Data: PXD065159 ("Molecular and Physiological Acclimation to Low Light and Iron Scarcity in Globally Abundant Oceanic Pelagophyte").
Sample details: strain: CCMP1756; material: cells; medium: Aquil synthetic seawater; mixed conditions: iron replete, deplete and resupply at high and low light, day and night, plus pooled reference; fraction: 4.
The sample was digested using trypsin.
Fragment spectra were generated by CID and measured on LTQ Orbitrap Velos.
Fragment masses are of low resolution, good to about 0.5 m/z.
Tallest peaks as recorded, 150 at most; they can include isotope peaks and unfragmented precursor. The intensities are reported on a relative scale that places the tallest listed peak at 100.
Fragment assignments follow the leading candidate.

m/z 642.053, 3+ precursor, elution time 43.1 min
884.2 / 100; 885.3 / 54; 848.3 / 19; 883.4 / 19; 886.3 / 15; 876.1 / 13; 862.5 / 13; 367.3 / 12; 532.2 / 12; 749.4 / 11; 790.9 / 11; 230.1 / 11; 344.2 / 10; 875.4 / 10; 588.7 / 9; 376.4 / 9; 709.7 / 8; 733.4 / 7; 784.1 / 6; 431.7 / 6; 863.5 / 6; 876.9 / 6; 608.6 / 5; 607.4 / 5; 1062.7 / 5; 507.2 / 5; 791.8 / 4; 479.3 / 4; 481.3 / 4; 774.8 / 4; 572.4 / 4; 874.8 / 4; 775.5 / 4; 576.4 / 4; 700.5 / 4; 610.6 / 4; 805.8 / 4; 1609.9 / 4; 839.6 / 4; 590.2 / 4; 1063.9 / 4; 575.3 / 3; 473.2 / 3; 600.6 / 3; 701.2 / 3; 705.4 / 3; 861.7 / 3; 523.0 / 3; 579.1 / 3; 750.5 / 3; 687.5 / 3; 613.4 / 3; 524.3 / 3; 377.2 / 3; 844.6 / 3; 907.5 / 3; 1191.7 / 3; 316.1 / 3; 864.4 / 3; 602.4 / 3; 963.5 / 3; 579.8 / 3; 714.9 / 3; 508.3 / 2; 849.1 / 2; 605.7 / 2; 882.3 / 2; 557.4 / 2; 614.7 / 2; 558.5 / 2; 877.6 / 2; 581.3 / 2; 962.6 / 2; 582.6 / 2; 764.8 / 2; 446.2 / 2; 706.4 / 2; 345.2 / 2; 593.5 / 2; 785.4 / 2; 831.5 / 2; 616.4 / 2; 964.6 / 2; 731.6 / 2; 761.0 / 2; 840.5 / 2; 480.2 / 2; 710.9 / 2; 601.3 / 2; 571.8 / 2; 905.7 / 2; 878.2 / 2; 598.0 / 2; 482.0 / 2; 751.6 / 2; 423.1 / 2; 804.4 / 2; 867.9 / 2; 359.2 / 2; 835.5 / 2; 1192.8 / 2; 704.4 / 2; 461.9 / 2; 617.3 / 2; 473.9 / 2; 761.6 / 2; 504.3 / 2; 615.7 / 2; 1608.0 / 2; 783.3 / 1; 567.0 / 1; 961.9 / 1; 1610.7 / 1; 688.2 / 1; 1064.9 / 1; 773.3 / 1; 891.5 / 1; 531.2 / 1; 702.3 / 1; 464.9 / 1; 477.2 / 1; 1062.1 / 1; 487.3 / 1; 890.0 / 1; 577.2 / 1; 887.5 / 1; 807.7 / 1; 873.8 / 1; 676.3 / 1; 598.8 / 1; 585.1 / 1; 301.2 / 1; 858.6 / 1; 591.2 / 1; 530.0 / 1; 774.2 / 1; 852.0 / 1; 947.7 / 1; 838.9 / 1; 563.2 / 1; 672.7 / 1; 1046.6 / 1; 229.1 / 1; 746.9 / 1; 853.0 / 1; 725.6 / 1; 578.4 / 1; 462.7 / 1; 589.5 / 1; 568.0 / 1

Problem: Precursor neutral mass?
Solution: (m/z − 1.00728) × 3 = 1923.137 Da.

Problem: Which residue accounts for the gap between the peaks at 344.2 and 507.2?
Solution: For a gap of 163.0, the match is tyrosine (Y), with residue mass 163.1.

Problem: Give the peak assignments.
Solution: y1 = 376.4, y2++ = 367.3, y6++ = 588.7, y8++ = 709.7, y9++ = 790.9, b1 = 344.2, b2 = 507.2, b4 = 749.4, b6 = 963.5, b8 = 1191.7, a2 = 479.3, a3 = 607.4, y5++ or b7++ = 532.2, y3 or b5 = 862.5, y1 iso1 = 377.2, b4 iso1 = 750.5, b6 iso1 = 964.6, b8 iso1 = 1192.8

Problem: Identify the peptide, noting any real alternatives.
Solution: [+229.1629]-NYQNITVEK[+229.1629]K[+229.1629]
Confidence: confident, 99%

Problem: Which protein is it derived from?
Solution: Uncharacterized protein (PECAL_1P01470, A0A8J2SAK9), residues 81 to 90.